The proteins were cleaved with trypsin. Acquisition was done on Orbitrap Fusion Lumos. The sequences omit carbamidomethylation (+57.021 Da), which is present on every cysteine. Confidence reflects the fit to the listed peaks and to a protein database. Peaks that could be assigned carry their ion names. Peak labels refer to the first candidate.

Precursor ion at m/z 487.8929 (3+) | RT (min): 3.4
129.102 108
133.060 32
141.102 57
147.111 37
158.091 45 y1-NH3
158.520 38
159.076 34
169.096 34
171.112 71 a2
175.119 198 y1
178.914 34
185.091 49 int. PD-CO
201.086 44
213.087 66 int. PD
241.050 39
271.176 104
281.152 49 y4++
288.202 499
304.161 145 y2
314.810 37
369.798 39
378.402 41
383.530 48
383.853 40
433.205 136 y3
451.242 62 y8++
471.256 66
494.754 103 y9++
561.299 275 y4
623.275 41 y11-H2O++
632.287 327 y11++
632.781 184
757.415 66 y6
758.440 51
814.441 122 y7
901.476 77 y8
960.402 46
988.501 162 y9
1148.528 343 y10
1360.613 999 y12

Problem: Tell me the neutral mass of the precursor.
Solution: Computed: 1460.657 Da. Method: (m/z − 1.00728) × 3.

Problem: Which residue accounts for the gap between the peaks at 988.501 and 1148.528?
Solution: A gap of 160.027 fits cysteine (C) with carbamidomethylation, residue mass 160.031.

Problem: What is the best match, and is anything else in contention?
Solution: TPDCSSGPVKEER
Estimated probability: 99%

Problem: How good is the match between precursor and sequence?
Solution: The m/z should be 487.8928 in theory, so the error is +0.2 ppm.

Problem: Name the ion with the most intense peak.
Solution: Identity of m/z 1360.613: y12 - the last 12 residues (PDCSSGPVKEER), charge 1+.